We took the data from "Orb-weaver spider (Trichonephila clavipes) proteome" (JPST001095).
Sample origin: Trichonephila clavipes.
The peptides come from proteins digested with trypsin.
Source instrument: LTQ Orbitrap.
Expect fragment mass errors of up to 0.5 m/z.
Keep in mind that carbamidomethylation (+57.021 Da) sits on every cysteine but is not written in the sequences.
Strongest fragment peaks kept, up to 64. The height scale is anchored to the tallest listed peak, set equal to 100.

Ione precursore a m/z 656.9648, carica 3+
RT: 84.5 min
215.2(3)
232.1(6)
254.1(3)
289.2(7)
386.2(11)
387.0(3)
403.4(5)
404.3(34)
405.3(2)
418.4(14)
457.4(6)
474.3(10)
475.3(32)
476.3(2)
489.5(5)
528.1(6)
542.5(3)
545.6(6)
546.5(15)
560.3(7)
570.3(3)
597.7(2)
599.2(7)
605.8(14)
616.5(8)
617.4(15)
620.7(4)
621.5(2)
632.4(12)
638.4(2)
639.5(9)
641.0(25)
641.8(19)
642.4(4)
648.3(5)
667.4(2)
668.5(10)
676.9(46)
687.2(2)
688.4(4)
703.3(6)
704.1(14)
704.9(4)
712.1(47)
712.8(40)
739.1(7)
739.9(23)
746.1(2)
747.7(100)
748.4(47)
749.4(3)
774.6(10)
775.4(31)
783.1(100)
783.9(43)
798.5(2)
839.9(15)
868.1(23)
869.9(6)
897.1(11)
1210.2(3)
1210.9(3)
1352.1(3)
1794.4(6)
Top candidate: unknown